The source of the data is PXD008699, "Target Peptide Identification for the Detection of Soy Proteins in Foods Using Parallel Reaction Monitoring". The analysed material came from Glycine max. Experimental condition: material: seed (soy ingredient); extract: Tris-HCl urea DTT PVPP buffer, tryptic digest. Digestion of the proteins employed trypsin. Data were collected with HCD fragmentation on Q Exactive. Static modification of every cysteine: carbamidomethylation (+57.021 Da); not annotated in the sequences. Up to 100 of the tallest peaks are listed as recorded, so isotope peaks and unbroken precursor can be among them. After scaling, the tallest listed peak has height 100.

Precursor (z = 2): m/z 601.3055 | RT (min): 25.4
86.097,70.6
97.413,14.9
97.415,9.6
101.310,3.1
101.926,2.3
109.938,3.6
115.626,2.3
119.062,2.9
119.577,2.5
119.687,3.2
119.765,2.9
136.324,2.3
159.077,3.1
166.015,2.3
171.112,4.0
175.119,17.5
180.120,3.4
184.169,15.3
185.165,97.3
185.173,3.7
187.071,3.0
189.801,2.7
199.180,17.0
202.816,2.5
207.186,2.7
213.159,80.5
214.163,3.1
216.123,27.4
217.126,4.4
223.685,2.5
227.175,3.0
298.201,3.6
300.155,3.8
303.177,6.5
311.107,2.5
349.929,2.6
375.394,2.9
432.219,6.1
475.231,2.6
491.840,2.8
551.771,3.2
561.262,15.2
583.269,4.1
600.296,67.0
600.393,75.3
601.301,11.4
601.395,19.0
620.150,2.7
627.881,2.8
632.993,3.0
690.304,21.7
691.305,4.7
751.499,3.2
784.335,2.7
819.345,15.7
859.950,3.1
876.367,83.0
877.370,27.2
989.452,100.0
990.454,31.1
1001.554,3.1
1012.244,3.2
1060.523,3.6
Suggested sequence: VLLGEEEEQR, 0.99
Chemical formula: C50H84N14O20
Monoisotopic mass: 1200.5986 Da
Mass error: -1.8 ppm
Share of listed intensity explained: 65%
Backbone bonds with an ion: 9 of 9
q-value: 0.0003
Protein match: Beta-conglycinin beta subunit 2 (CG-4, F7J077)
Protein positions: 195-204
Protein's organism: Glycine max
Neutral mass: 1200.596 Da
Ions assigned: 989.45 (y8); 185.17 (a2); 876.37 (y7); 213.16 (b2); 86.10 (L/I immonium); 990.45 (y8 13C); 877.37 (y7 13C); 690.30 (y5); 175.12 (y1); 199.18 (int LL-CO); 819.35 (y6); 561.26 (y4); 303.18 (y2); 432.22 (y3); 691.31 (y5 13C); 171.11 (int LG); 300.16 (int LGE); 551.77 (y9²⁺); 159.08 (int GE-CO); 214.16 (b2 13C); 187.07 (int GE); 227.18 (int LL)